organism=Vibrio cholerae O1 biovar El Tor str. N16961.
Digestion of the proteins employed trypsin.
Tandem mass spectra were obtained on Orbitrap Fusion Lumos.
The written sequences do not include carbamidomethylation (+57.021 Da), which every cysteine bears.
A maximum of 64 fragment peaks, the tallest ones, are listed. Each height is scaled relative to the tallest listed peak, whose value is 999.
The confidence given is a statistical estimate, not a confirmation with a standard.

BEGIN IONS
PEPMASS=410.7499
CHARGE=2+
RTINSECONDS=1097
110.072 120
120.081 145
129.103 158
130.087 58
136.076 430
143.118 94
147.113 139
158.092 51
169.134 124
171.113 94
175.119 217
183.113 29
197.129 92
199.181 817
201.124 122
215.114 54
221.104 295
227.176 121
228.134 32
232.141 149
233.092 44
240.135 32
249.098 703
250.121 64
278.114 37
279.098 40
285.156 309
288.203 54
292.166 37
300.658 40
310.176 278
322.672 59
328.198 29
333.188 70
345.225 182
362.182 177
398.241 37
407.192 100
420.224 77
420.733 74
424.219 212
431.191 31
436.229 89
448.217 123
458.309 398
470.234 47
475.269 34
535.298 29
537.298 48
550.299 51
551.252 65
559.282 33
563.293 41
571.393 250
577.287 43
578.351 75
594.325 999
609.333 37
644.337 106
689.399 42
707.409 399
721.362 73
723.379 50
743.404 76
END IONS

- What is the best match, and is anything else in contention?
  IIGLNYK
Probability correct: 99%

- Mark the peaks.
    594.325 y5
  199.181 a2
  136.076 Y immonium
  707.409 y6
  285.156 int. GLN
  310.176 y2
  424.219 y3
  129.103 y1-H2O
  147.113 y1
  448.217 int. GLNY
  227.176 b2
  407.192 y3-NH3
  130.087 y1-NH3
  537.298 y4
  292.166 y2-H2O
  398.241 int. IGLN

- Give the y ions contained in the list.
  y1, y2, y3, y4, y5 and y6.